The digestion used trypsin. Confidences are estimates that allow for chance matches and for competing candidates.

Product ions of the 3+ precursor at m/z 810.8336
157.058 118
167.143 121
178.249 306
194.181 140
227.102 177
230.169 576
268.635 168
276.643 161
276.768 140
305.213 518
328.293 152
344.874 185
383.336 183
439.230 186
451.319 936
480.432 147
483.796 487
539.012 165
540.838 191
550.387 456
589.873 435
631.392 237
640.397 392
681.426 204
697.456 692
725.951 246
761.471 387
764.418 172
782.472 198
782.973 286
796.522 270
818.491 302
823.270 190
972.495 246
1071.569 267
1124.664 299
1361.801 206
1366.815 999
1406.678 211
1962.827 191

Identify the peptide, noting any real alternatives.
[+304.2071]-NK[+304.2071]DIVTVANAVFVK[+304.2071]
Est. probability: 99%

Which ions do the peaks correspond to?
- y1, 451.319
- y3, 697.456
- intact tag, 305.213
- b3++, 483.796
- y2, 550.387
- b5++, 589.873
- b6++, 640.397
- b9++ 13C, 782.973
- y4, 796.522
- b6-H2O++, 631.392
- b9++, 782.472

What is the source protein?
Glia-derived nexin (SERPINE2, P07093), residues 104 to 117.

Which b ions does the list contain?
b3, b5, b6 and b9.